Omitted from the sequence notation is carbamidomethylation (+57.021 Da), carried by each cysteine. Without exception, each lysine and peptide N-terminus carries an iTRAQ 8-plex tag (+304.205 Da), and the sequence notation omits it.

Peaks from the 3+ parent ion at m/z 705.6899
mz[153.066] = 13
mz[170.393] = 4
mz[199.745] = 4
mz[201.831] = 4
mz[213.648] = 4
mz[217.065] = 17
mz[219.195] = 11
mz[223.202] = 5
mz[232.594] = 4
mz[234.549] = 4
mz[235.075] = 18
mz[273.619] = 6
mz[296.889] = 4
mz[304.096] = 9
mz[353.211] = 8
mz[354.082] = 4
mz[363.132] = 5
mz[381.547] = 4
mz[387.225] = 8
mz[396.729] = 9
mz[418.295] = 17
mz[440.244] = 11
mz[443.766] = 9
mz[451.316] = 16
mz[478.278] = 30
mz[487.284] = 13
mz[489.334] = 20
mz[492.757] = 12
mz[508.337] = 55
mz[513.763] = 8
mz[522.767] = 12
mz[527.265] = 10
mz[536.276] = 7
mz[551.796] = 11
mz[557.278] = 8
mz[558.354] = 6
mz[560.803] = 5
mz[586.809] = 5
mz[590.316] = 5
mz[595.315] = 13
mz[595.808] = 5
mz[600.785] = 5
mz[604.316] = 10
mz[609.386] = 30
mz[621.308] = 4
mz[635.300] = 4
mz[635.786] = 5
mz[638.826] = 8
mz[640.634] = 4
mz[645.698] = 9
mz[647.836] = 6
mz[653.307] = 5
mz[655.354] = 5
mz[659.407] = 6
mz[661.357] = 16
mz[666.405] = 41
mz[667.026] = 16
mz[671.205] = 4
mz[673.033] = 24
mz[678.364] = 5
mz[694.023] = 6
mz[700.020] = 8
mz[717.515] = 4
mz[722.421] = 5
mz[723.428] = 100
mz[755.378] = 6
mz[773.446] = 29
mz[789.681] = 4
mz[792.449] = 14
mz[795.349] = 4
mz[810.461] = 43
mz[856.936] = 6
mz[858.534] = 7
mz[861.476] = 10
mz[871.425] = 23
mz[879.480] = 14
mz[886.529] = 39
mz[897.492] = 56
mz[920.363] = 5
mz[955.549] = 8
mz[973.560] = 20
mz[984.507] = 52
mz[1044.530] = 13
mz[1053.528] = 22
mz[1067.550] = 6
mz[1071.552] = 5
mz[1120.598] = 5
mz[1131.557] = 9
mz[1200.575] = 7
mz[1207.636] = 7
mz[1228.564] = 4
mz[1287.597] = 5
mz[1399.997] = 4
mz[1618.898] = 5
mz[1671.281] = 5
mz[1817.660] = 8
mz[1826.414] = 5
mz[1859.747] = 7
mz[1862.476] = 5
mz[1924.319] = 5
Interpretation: LAS[+79.9663]TNLSM[+15.9949]SSGGTGK
ID confidence: 80%
Not ruled out: LAST[+79.9663]NLSM[+15.9949]SSGGTGK (prob. 20%)
The site of the modification is ambiguous.
Measured neutral mass: 2114.048 Da
Matched peaks, taking the likeliest candidate: 451.316 (y1), 508.337 (y2), 609.386 (y3), 666.405 (y4), 723.428 (y5), 810.461 (y6), 897.492 (y7), 1044.530 (y8), 522.767 (y8++), 1131.557 (y9), 418.295 (b1), 489.334 (b2), 871.425 (b5), 984.507 (b6), 353.211 (y5-H2O++), 792.449 (y6-H2O), 396.729 (y6-H2O++), 879.480 (y7-H2O), 440.244 (y7-H2O++), 513.763 (y8-H2O++), 1067.550 (y9-CH4SO), 557.278 (y9-H2O++), 558.354 (b3-H3PO4), 659.407 (b4-H3PO4), 773.446 (b5-H3PO4), 886.529 (b6-H3PO4), 973.560 (b7-H3PO4), 1053.528 (b7-H2O), 1120.598 (b8-H3PO4), 1200.575 (b8-H2O), 1207.636 (b9-H3PO4), 1287.597 (b9-H2O), 673.033 (parent-H3PO4+++), 700.020 (parent-NH3+++), 217.065 (internal SM[+15.9949]-H2O), 235.075 (internal SM[+15.9949])

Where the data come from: Derived from Phaeodactylum tricornutum. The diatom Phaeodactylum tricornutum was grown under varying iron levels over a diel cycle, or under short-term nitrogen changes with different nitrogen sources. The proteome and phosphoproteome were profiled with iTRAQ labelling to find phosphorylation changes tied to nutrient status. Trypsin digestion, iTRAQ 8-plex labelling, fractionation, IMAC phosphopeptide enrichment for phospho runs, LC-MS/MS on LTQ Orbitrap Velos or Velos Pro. Mass spectrometer: LTQ Orbitrap Velos.